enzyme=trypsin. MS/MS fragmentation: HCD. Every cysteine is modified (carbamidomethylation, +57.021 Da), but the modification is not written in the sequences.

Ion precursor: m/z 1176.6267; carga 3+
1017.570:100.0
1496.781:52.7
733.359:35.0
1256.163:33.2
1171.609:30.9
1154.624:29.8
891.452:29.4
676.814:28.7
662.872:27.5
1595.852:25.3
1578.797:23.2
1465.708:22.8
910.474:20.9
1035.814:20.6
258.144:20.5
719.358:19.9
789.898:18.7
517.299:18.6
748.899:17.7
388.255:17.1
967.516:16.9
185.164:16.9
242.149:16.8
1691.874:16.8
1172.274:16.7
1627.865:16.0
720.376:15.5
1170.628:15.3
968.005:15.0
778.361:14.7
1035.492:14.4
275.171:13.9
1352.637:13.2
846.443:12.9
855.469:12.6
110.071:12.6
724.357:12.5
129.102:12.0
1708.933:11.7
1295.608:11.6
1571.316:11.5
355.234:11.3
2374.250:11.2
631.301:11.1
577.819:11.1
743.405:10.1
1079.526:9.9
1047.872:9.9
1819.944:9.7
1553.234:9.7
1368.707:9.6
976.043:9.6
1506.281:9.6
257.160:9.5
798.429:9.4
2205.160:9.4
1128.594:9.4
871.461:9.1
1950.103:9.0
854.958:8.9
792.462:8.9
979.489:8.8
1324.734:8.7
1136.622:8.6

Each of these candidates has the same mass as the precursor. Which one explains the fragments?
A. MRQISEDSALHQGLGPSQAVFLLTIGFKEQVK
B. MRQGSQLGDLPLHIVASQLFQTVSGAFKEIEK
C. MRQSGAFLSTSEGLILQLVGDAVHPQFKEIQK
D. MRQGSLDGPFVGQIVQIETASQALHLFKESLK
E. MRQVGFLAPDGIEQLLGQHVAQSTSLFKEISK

C

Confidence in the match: almost certain
Fragment matches: y8 = 1017.570; y13 = 1496.781; b14++ = 733.359; b24++ = 1256.163; y9 = 1154.624; b8 = 891.452; b13++ = 676.814; y11++ = 662.872; y14 = 1595.852; b15 = 1578.797; b14 = 1465.708; b17++ = 910.474; y2-NH3 = 258.144; b15++ = 789.898; y4 = 517.299; y13++ = 748.899; y3 = 388.255; int(LQ) = 242.149; b16 = 1691.874; y12++ = 720.376; precursor-H2O+++ = 1170.628; b7 = 778.361; y2 = 275.171; b13 = 1352.637; b16++ = 846.443; H immonium = 110.071; b14-H2O++ = 724.357; y1-H2O = 129.102; y15 = 1708.933; b12 = 1295.608; int(ILQ) = 355.234; b23 = 2374.250; b6 = 631.301; y9++ = 577.819; int(PQFKEI) = 743.405; b10 = 1079.526; b17 = 1819.944; b26++ = 1368.707; b28++ = 1506.281; y2-H2O = 257.160; y14++ = 798.429; y17 = 1950.103; y6 = 792.462; y11 = 1324.734; y9-H2O = 1136.622